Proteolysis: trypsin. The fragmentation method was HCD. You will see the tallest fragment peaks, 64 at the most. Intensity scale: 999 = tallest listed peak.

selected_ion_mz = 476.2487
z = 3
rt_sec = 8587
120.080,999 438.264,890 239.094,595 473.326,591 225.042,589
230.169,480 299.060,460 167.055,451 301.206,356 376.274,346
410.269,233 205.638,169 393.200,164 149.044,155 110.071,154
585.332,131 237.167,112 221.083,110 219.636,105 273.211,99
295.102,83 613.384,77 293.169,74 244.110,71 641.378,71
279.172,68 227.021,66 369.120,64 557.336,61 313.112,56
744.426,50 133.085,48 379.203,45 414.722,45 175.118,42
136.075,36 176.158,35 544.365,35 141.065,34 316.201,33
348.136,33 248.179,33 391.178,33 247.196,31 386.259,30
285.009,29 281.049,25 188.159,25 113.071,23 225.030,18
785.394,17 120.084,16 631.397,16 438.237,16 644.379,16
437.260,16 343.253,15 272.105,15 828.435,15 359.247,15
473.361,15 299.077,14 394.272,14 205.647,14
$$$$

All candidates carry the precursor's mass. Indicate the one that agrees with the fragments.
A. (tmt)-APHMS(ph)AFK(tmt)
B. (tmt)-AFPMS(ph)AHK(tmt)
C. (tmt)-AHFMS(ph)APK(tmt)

C, namely (tmt)-AHFMS(ph)APK(tmt). How many b and y ions match? 2 for A, 2 for B and 9 for C.

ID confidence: very strong, 99%
Fragment annotation: 376.274: y1+, 473.326: y2+, 237.167: y2++, 544.365: y3+, 301.206: b1+, 438.264: b2+, 219.636: b2++, 585.332: b3+, 293.169: b3++, 359.247: y1-NH3+, 613.384: y4-H3PO4+, 744.426: y5-H3PO4+, 785.394: b5-H3PO4+, 393.200: b5-H3PO4++, 273.211: a1+, 410.269: a2+, 557.336: a3+, 110.071: immonium H, 120.080: immonium F, 230.169: intact tag